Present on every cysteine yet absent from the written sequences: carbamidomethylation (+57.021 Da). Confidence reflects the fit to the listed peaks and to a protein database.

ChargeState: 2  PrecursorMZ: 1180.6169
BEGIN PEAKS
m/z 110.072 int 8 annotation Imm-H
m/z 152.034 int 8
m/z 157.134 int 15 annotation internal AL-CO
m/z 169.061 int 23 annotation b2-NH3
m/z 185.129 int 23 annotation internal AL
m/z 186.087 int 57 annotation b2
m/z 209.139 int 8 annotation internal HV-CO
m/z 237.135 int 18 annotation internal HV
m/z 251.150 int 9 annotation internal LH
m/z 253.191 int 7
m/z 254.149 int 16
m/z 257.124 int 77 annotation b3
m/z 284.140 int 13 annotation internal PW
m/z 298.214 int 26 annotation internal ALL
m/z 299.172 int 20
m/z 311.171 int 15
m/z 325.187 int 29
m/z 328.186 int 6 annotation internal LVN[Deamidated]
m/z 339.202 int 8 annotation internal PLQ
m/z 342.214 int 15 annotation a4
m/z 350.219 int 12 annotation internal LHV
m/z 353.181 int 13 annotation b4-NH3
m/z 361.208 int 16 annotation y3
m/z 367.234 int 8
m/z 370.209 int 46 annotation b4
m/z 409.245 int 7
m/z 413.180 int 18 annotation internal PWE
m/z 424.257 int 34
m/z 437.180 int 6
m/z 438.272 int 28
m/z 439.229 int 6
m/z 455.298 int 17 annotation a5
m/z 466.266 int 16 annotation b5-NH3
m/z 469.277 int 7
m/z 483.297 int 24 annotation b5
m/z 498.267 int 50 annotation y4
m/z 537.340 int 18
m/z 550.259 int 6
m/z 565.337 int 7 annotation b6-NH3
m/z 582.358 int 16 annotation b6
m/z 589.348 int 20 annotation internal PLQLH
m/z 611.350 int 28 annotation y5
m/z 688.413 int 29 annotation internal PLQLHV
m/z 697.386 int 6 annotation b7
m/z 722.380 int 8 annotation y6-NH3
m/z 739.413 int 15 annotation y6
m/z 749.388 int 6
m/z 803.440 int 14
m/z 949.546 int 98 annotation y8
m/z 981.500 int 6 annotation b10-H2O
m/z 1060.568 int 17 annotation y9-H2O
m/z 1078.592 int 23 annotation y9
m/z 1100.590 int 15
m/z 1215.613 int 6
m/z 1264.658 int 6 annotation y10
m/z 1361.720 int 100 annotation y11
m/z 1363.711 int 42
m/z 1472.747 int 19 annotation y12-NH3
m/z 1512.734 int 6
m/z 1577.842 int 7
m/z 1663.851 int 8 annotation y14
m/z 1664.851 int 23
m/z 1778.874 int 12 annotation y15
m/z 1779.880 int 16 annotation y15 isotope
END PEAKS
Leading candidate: GQALLVN[Deamidated]SSQPWEPLQLHVDK, probability 0.99
Modifications: deamidation on N7; Chemical formula: C106H166N28O33; Precursor error: +0.9 ppm; Backbone bonds with an ion: 14 of 20

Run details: The sample was sourced from Homo sapiens. The proteins had been digested by trypsin. Fragmentation was carried out by HCD.